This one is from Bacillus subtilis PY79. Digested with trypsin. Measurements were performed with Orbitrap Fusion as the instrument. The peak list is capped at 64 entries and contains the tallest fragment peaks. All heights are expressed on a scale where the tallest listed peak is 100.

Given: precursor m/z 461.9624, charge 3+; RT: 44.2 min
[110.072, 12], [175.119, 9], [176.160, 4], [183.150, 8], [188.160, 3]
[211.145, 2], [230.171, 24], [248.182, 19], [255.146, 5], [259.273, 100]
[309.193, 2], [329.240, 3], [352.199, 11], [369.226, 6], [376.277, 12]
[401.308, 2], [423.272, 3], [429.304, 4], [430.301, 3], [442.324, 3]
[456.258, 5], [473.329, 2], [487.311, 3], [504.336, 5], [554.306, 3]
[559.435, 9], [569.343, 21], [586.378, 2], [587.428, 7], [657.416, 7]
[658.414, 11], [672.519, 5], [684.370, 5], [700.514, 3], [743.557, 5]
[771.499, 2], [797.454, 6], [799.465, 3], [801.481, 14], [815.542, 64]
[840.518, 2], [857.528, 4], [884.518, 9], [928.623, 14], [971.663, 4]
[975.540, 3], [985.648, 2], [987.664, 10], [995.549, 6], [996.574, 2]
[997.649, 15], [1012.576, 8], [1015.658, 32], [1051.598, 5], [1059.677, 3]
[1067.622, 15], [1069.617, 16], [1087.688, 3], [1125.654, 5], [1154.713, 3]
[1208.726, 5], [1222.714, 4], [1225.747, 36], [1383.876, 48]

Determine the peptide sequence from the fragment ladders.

Precursor m/z 461.9624 at 3+ works out to 1382.865 Da neutral mass.

y-ion ladder, read starting at the C-terminus, from H2O plus a proton (19.018):
y1 175.119: +156.101 = R
y3 369.226: +194.107 = a mass that would fit P + P
y4 456.258: +87.032 = S
y5 569.343: +113.085 = L/I
y6 684.370: +115.027 = D
y7 797.454: +113.084 = L/I
The gap from the last y ion to the whole peptide (MH+) is 586.42, which corresponds to K(+229.16) with the terminal +229.16

b series, reading in from the N-terminus, initial value a proton (1.007):
b1 587.428: +586.421 = K(+229.16) with the terminal +229.16
b2 700.514: +113.086 = L/I
b3 815.542: +115.028 = D
b4 928.623: +113.081 = L/I
b5 1015.658: +87.035 = S
Interval from the last b ion to the full peptide (MH+ less H2O): 350.20 = an unresolved gap

Sequence with mass gaps: [TMT6plex]-K[TMT6plex]LDLS[194.107]R. Leu and Ile weigh the same, so both are written L.

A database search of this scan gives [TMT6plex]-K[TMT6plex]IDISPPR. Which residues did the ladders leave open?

194.107 Da is PP, whose residues add up to 194.106.
Peptide mass: 1382.865 Da (calculated).

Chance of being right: 99%
Assignments:
ion	m/z
y1	175.119
y3	369.226
y4	456.258
y5	569.343
y6	684.370
y7	797.454
b1	587.428
b2	700.514
b3	815.542
b4	928.623
b5	1015.658
y2-17	255.146
y3-17	352.199
b5-18	997.649
a1	559.435
a2	672.519
a5	987.664
parent	1383.876
whole tag	230.171